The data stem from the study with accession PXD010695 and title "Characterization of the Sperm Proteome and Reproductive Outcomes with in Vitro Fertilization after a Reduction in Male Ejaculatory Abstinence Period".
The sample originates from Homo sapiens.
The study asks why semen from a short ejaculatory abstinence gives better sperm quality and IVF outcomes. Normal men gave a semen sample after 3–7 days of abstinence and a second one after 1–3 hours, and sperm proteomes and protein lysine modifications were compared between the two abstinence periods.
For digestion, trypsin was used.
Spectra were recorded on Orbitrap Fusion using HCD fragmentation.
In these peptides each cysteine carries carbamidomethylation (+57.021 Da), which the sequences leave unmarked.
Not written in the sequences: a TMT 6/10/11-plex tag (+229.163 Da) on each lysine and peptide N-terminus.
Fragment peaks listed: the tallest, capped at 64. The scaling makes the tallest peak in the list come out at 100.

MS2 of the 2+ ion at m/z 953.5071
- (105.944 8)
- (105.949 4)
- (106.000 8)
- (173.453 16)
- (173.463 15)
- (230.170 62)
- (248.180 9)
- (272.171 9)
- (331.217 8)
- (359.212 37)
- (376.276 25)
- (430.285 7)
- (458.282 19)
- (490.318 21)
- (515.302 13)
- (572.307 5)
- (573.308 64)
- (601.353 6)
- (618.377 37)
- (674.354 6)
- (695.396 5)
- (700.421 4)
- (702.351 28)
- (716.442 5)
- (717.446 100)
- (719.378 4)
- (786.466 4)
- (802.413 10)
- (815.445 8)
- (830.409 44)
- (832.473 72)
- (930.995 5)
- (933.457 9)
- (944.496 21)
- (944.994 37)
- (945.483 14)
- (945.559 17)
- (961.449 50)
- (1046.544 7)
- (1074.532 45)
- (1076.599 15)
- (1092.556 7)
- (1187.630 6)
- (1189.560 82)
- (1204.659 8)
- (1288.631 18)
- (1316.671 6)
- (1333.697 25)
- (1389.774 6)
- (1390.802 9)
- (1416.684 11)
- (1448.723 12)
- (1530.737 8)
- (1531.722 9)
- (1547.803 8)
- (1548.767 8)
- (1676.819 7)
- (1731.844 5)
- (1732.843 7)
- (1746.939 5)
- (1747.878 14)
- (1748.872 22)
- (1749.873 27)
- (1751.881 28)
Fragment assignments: y_1 at 376.276; y_2 at 490.318; y_3 at 618.377; y_4 at 717.446; y_5 at 832.473; y_6 at 945.559; y_7 at 1076.599; y_8 at 1204.659; y_9 at 1333.697; y_10 at 1448.723; y_11 at 1547.803; b_1 at 359.212; b_2 at 458.282; b_3 at 573.308; b_4 at 702.351; b_5 at 830.409; b_6 at 961.449; b_7 at 1074.532; b_8 at 1189.560; b_9 at 1288.631; b_10 at 1416.684; b_11 at 1530.737; y_3-NH3 at 601.353; y_4-NH3 at 700.421; y_5-NH3 at 815.445; y_8-NH3 at 1187.630; y_9-NH3 at 1316.671; a_1 at 331.217; a_2 at 430.285; a_4 at 674.354; a_5 at 802.413; a_6 at 933.457; a_7 at 1046.544; parent-H2O++ at 944.496; parent-NH3++ at 944.994; cleaved tag at 230.170
Top candidate: EVDEQMLN(deam)VQNK (99%)
PTMs: deamidation on N8 | Molecular formula: C75[13C]8H138N18[15N]2O28S | Calculated monoisotopic mass: 1904.9919 Da | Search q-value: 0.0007